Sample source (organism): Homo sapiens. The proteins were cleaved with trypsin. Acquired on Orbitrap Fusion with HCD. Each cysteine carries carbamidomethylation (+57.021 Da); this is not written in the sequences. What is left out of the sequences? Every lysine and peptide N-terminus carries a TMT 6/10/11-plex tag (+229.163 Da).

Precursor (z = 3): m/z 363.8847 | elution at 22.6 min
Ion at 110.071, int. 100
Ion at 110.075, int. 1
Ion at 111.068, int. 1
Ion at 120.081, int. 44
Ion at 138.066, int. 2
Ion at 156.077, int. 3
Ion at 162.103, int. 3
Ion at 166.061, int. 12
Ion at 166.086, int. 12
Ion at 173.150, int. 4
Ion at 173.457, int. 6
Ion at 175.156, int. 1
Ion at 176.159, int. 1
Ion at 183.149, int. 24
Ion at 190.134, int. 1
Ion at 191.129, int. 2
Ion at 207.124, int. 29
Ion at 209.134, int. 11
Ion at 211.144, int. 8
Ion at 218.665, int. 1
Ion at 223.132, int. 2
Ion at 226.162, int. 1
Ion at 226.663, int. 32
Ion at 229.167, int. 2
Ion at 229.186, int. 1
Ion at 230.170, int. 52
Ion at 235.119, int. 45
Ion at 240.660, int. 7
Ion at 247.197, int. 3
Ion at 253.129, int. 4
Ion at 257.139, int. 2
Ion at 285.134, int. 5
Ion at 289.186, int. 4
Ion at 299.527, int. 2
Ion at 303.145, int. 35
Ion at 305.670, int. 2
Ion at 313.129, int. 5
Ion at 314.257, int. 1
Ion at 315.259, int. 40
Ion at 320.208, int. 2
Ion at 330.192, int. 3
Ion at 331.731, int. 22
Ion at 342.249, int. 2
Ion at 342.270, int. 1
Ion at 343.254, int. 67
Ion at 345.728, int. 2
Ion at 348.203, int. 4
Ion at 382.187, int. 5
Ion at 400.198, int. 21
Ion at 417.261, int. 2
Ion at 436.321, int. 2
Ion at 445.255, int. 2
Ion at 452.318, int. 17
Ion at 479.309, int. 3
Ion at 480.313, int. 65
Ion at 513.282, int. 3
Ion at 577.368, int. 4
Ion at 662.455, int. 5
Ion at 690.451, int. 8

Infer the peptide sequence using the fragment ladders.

The neutral mass calculated from the precursor m/z 363.8847 and charge 3+ is 1088.632 Da.

Stepping through the y ions from the C-terminus, beginning from water plus a proton (19.018):
y1 166.086: +147.068 = F
y2 303.145: +137.059 = H
y3 400.198: +97.053 = P
y4 513.282: +113.084 = L/I
Subtracting the last y ion from MH+: 576.36 = an unassigned stretch

The b ladder begins at 1.007 (a proton) and is read from the N-terminus:
b1 343.254: +342.247 = L/I with the terminal +229.16
b2 480.313: +137.059 = H
b3 577.368: +97.055 = P
b4 690.451: +113.083 = L/I
MH+ - H2O - last b ion: 381.18 = an unassigned stretch

Assigned peptide LHPLPHF, theoretical mass 1088.633 Da. Telling L from I takes more than these masses.

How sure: 99%
Matched peaks:
- 110.071: immonium H
- 120.081: immonium F
- 166.086: y1
- 183.149: internal PL-CO
- 207.124: internal HP-CO
- 211.144: internal PL
- 230.170: tag ion
- 235.119: internal HP
- 240.660: b2++
- 285.134: y2-H2O
- 289.186: b3++
- 303.145: y2
- 305.670: y5++
- 315.259: a1
- 343.254: b1
- 345.728: b4++
- 348.203: internal HPL
- 382.187: y3-H2O
- 400.198: y3
- 445.255: internal HPLP
- 452.318: a2
- 480.313: b2
- 513.282: y4
- 577.368: b3
- 662.455: a4
- 690.451: b4